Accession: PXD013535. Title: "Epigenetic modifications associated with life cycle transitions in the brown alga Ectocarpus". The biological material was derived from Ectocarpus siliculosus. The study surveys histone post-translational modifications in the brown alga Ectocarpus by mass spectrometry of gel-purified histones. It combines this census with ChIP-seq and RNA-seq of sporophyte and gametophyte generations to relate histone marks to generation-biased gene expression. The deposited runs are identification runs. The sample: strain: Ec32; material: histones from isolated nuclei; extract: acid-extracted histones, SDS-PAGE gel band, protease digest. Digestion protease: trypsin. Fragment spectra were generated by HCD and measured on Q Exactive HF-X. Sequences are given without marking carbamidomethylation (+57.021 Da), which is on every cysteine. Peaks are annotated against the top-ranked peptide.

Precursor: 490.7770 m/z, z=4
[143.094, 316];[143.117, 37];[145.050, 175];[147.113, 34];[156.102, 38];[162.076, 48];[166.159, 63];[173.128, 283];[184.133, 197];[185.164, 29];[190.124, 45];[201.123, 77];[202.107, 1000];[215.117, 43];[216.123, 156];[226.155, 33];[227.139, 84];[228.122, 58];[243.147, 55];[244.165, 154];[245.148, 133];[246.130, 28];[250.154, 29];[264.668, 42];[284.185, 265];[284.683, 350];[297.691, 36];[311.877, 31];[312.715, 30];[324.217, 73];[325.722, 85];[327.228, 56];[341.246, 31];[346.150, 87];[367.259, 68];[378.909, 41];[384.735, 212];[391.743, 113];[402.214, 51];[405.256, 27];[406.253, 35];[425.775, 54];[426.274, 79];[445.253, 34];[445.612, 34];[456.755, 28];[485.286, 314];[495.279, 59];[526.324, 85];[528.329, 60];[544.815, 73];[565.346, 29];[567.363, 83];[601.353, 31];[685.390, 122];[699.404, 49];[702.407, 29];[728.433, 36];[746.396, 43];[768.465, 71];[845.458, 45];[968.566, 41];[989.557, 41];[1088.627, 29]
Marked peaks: [(147.113, "y1"), (173.128, "a2"), (201.123, "b2"), (226.155, "y2-H2O"), (227.139, "y2-NH3"), (244.165, "y2"), (495.279, "y9^2"), (544.815, "y10^2"), (565.346, "y5"), (601.353, "y11^2"), (702.407, "y6"), (989.557, "y9"), (1088.627, "y10")]
Match: SIVADTTAIVSSLHHALPK
Posterior probability: 0.90
Formula: C87H146N24O27; Backbone bonds with an ion: 8 of 18; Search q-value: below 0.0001; Protein match: 1,3-beta-glucan synthase (Esi_0338_0032, D7FY26); Residues: 1008-1026; Species: Ectocarpus siliculosus; Precursor neutral mass: 1959.079 Da; Residues the ladder does not order: S1-I2, V3-A8, S11-L13, H15-L17